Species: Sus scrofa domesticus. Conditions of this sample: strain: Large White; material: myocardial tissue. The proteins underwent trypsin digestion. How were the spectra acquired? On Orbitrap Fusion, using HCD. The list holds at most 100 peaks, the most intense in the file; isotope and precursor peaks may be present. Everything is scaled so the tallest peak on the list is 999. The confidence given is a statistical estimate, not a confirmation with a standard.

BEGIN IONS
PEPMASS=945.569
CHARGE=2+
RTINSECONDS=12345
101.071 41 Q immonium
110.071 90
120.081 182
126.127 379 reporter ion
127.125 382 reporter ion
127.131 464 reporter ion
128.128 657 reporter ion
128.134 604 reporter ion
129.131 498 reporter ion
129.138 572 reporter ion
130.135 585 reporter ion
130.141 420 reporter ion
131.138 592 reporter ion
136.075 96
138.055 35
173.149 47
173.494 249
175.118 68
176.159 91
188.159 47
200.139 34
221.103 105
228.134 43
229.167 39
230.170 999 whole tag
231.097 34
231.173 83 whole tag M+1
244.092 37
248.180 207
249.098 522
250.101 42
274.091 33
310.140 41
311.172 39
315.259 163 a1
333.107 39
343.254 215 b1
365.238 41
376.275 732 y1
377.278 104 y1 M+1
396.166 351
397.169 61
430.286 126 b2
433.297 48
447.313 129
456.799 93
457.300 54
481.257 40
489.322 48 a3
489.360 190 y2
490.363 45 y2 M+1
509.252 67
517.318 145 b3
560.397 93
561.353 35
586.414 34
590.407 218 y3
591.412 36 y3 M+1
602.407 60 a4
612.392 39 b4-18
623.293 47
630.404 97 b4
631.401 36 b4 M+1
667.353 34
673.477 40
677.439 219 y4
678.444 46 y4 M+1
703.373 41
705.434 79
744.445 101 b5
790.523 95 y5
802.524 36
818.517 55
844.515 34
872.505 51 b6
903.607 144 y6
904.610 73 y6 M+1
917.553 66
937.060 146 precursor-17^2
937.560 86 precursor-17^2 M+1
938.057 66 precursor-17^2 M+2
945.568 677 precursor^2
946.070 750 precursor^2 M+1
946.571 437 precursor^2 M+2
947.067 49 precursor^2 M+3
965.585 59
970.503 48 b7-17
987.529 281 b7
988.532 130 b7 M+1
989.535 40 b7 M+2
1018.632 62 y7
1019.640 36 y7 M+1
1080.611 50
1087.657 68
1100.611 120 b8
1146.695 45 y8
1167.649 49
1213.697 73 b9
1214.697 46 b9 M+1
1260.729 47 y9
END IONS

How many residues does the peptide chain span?
The peptide is 13 residues long.

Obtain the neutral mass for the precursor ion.
A neutral mass of 1889.123 Da follows from (m/z − 1.00728) × 2.

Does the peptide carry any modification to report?
Yes: a TMT 6/10/11-plex tag on the N-terminus and a TMT 6/10/11-plex tag on K13.

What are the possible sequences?
[+229.1629]-LSSLNQDLLSTLK[+229.1629] (99%)

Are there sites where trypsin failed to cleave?
It has none.